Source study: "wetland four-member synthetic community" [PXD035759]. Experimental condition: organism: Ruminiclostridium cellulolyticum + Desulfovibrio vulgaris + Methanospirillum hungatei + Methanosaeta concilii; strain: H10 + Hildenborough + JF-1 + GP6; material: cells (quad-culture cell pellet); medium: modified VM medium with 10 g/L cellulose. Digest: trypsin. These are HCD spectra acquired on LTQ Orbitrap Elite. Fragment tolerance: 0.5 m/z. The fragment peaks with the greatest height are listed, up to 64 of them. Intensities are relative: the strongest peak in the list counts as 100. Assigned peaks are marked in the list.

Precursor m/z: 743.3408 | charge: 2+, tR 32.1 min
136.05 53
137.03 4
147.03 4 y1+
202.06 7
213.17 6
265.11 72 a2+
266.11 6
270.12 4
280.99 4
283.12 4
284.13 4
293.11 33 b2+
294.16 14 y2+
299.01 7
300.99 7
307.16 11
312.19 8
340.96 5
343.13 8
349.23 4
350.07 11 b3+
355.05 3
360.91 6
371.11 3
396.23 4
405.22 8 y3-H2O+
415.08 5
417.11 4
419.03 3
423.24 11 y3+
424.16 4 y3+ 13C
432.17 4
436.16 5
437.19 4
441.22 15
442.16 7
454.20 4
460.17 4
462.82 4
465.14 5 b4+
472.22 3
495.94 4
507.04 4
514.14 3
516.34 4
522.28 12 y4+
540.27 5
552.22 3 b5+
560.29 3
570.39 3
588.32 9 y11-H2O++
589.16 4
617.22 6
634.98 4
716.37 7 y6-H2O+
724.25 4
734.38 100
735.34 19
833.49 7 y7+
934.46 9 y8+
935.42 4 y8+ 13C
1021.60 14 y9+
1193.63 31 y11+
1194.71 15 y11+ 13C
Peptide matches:
#1 YEGDSTVPDVEFK - 0.99
Error: -0.0 ppm; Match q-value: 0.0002; Source protein: DUF4179 domain-containing protein (Ccel_2174, B8I483); Position in protein: 201-213; Protein's organism: Ruminiclostridium cellulolyticum; Order taken from the database: Y1-E2, V7-D9